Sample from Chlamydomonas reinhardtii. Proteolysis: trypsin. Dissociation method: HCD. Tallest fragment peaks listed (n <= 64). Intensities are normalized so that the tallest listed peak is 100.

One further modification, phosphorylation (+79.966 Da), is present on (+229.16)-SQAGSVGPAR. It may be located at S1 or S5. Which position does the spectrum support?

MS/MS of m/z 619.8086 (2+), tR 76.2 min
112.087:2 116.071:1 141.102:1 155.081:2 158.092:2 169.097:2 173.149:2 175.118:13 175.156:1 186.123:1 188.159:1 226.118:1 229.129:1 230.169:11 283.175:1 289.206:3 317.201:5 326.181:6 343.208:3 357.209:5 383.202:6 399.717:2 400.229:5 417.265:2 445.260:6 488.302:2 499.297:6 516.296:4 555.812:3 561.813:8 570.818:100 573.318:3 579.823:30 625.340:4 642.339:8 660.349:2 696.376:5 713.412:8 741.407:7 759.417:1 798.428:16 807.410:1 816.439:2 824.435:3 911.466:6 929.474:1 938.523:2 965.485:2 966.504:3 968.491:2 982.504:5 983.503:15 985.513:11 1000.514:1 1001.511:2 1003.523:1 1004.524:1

A fit to b(1) at 317.201, b(2) at 445.260 and b(3) at 516.296 is obtained with S5 and not with S1. Localized to S5: (+229.16)-SQAGS(+79.97)VGPAR.

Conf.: 0.99
What each peak is: {"175.118": "y(1)", "343.208": "y(3)", "400.229": "y(4)", "499.297": "y(5)", "317.201": "b(1)", "445.260": "b(2)", "516.296": "b(3)", "573.318": "b(4)", "158.092": "y(1)-NH3", "229.129": "y(2)-NH3", "326.181": "y(3)-NH3", "383.202": "y(4)-NH3", "625.340": "y(7)-H3PO4", "696.376": "y(8)-H3PO4", "824.435": "y(9)-H3PO4", "642.339": "b(5)-H3PO4", "741.407": "b(6)-H3PO4", "798.428": "b(7)-H3PO4", "289.206": "a(1)", "417.265": "a(2)", "488.302": "a(3)", "570.818": "precursor-H3PO4²⁺", "141.102": "int PA-CO", "155.081": "int GP", "169.097": "int PA", "226.118": "int GPA", "112.087": "imm. R-NH3", "230.169": "cleaved tag"}